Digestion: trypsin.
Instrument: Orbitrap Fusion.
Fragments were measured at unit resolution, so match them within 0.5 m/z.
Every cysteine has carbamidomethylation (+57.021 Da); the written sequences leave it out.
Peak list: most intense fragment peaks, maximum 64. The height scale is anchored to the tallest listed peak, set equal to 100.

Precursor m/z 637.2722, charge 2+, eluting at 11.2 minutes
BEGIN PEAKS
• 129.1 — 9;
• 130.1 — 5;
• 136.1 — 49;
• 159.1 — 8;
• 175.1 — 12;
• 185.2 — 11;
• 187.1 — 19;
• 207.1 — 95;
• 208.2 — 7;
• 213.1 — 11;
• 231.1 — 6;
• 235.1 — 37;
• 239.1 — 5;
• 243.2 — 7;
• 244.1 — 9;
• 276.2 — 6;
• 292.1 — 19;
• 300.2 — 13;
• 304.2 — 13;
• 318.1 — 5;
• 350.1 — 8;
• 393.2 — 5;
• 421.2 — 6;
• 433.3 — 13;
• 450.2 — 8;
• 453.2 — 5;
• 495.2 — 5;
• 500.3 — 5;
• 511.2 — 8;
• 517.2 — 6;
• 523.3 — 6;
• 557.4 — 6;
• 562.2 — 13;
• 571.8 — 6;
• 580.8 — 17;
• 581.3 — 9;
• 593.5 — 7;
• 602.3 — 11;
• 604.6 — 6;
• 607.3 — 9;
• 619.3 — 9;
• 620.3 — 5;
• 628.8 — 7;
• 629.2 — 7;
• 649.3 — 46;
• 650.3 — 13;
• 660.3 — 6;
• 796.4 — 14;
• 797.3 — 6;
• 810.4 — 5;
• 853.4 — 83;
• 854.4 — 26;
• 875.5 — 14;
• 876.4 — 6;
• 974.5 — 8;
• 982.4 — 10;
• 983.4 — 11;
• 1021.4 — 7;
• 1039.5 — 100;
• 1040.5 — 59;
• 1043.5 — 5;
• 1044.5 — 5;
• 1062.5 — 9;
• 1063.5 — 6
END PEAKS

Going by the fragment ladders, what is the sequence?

The 2+ precursor at m/z 637.2722 corresponds to a neutral mass of 1272.530 Da.

For the y series, read from the C-terminus and start from water plus a proton (19.018):
y1 175.1: +156.1 = R
y2 304.2: +129.1 = E
y3 433.3: +129.1 = E
y4 562.2: +128.9 = E
y5 649.3: +87.1 = S
y6 796.4: +147.1 = F
y7 853.4: +57.0 = G
y8 982.4: +129.0 = E
y9 1039.5: +57.1 = G
Last y ion to MH+: 234.0 = a mass that would fit A + Y, or F + S, or H + P, or M(+15.99) + S

b-ion series, N-terminus onward, starting at 1.007 (a proton):
b2 235.1: +234.1 = a mass that would fit A + Y, or F + S, or H + P, or M(+15.99) + S
b3 292.1: +57.0 = G
b4 421.2: +129.1 = E

Reading, N- to C-terminus: <234.1>GEGFSEEER (unresolved stretches are given as masses).

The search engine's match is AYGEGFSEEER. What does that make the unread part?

Gap 234.1 -> AY (234.100)
Its calculated mass is 1272.526 Da, and the precursor gives 1272.530.

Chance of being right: 0.99
Identified fragments: y1 175.1, y2 304.2, y3 433.3, y4 562.2, y5 649.3, y6 796.4, y7 853.4, y8 982.4, y9 1039.5, b2 235.1, b3 292.1, b4 421.2, y9-18 1021.4, b6-18 607.3, a2 207.1, a4 393.2, a5 450.2, imm(Y) 136.1, y5 isotope 650.3, y6 isotope 797.3, y7 isotope 854.4, y9 isotope 1040.5